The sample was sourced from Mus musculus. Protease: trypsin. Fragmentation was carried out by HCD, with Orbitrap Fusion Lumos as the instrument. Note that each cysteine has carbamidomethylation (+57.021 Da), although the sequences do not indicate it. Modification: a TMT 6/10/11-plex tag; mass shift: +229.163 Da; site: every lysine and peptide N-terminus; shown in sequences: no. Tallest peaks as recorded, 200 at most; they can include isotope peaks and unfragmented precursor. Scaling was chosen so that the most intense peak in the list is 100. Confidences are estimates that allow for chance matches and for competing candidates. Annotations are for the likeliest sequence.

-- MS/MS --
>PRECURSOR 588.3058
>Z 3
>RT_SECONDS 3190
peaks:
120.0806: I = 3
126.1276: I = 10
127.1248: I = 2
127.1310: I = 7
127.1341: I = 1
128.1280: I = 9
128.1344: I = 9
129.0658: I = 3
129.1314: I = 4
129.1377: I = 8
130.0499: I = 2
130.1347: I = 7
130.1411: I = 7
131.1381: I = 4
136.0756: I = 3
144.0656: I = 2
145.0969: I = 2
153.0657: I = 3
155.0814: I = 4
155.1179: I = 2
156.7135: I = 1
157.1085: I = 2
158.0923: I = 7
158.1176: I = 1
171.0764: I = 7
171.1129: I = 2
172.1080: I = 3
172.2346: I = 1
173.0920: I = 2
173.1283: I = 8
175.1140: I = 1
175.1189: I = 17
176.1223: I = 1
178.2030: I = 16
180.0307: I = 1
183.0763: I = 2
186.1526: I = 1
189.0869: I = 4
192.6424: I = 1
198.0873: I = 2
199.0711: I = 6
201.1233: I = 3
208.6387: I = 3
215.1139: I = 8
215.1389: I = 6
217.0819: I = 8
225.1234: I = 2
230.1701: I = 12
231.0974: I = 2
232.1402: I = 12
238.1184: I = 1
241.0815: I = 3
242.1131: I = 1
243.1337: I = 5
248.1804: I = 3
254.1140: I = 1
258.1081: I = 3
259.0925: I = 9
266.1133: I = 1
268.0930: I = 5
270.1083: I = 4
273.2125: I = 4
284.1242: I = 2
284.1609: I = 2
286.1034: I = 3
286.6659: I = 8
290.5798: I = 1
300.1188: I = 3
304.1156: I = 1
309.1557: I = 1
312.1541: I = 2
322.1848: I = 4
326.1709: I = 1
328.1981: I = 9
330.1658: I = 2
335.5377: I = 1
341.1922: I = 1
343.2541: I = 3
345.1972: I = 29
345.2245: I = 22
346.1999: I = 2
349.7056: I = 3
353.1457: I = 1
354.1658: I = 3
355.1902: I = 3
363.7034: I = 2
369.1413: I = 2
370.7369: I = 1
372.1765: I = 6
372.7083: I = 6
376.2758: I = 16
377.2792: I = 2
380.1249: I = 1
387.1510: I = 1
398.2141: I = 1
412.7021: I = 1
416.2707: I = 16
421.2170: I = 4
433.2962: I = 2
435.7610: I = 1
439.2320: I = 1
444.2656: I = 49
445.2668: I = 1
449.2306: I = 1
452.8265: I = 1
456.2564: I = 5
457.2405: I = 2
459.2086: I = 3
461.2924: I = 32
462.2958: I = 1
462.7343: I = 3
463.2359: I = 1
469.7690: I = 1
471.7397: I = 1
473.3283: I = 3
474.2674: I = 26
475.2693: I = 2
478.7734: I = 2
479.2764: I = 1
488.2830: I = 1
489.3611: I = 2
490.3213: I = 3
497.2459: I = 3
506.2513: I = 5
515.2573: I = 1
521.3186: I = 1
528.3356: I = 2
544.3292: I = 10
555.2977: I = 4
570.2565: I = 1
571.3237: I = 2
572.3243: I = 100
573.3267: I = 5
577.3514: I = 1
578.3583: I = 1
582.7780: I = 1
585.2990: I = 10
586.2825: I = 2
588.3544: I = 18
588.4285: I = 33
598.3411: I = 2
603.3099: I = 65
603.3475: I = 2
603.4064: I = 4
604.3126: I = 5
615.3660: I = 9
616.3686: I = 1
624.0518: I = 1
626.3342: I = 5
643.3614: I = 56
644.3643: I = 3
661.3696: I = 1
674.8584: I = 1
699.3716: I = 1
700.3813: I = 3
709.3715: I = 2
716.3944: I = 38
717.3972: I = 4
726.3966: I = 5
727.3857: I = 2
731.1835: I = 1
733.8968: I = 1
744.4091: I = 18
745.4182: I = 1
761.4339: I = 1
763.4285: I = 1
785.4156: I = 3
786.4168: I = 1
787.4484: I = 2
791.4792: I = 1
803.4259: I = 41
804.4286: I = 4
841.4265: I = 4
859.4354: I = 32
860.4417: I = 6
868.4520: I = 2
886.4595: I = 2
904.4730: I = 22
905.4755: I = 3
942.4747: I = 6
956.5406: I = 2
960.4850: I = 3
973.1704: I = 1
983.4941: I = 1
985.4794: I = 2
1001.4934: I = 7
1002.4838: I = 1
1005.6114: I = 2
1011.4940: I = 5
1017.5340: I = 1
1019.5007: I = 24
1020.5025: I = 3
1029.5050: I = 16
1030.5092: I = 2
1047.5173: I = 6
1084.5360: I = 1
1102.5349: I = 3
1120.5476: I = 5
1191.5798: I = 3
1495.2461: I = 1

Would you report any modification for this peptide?
The answer is no.

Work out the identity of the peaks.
[(126.13, "reporter ion"), (127.12, "reporter ion"), (127.13, "reporter ion"), (127.13, "reporter ion"), (128.13, "reporter ion"), (128.13, "reporter ion"), (129.13, "reporter ion"), (129.14, "reporter ion"), (130.13, "reporter ion"), (130.14, "reporter ion"), (131.14, "reporter ion"), (145.10, "int AT-28"), (155.08, "int AT-18"), (157.11, "y1-18"), (158.09, "y1-17"), (171.08, "int TS-18"), (171.11, "int LG"), (173.09, "int AT"), (173.13, "int SI-28"), (175.12, "y1"), (176.12, "y1 13C"), (189.09, "int TS"), (199.07, "int TD-18"), (201.12, "int SI"), (215.11, "y2-17"), (215.14, "int IE-28"), (217.08, "int TD"), (225.12, "int IE-18"), (230.17, "whole tag"), (231.10, "int EE-28"), (232.14, "y2"), (241.08, "int EE-18"), (243.13, "int IE"), (259.09, "int EE"), (286.10, "int DTS-18"), (304.12, "int DTS"), (312.15, "int SIE-18"), (328.20, "y3-17"), (330.17, "int SIE"), (345.20, "b1"), (345.22, "y3"), (346.20, "b1 13C"), (354.17, "int IEE-18"), (372.18, "int IEE"), (416.27, "a2"), (444.27, "b2"), (445.27, "b2 13C"), (456.26, "y4-18"), (457.24, "y4-17"), (459.21, "int SIEE"), (474.27, "y4"), (475.27, "y4 13C"), (544.33, "a3"), (555.30, "b3-17"), (572.32, "b3"), (573.33, "b3 13C"), (585.30, "y5-18"), (586.28, "y5-17"), (603.31, "y5"), (604.31, "y5 13C"), (615.37, "a4"), (616.37, "a4 13C"), (626.33, "b4-17"), (643.36, "b4"), (644.36, "b4 13C"), (699.37, "y6-17"), (716.39, "y6"), (717.40, "y6 13C"), (726.40, "b5-18"), (727.39, "b5-17"), (744.41, "b5"), (745.42, "b5 13C"), (785.42, "y7-18"), (786.42, "y7-18 13C"), (803.43, "y7"), (804.43, "y7 13C"), (841.43, "b6-18"), (859.44, "b6"), (860.44, "b6 13C"), (886.46, "y8-18"), (904.47, "y8"), (905.48, "y8 13C"), (942.47, "b7-18"), (960.49, "b7"), (1001.49, "y9-18"), (1019.50, "y9"), (1020.50, "y9 13C"), (1029.51, "b8-18"), (1030.51, "b8-18 13C"), (1047.52, "b8"), (1102.53, "y10-18"), (1120.55, "y10"), (1191.58, "y11")]

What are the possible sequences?
1) DVQATDTSIEELGR (99%)

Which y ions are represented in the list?
y1, y2, y3, y4, y5, y6, y7, y8, y9, y10 and y11.